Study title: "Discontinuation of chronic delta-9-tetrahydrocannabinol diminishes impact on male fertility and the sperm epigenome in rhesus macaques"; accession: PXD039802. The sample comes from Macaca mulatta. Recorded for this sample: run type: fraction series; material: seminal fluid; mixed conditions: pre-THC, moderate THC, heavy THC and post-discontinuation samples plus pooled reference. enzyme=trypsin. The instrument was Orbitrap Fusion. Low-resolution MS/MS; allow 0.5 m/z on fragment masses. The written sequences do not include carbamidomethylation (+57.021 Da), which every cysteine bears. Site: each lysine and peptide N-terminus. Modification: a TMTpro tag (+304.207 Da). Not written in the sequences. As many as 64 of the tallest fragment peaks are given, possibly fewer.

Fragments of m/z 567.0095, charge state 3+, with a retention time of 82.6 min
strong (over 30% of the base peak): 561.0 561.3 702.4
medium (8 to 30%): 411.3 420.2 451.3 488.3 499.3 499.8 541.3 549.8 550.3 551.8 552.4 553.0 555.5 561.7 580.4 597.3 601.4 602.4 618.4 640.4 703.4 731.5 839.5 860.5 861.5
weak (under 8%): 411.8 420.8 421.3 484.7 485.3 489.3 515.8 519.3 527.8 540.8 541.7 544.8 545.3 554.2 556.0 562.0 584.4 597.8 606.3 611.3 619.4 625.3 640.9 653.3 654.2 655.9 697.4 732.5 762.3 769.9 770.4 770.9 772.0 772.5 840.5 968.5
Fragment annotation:
411.3: y7-H2O^2+
420.2: b1 or y7^2+
484.7: y8^2+
488.3: y4
489.3: y4 iso1
499.3: b6^2+
519.3: b2
549.8: b7^2+
561.3: parent-H2O^3+
584.4: y5-NH3
597.3: b8-H2O^2+
601.4: y5
602.4: y5 iso1
606.3: b8^2+
618.4: b3
619.4: b3 iso1
640.4: y11^2+
655.9: b9^2+
702.4: y6
703.4: y6 iso1
731.5: b4
732.5: b4 iso1
839.5: y7
840.5: y7 iso1
860.5: b5
861.5: b5 iso1
968.5: y8
Interpretation: DVVLEHTIVTLR, almost certain
Calculated monoisotopic mass: 1698.0001 Da; Intensity explained: 53%; Bonds covered: 9 of 11; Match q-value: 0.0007; Observed mass: 1698.007 Da; Order taken from the database: T10-R12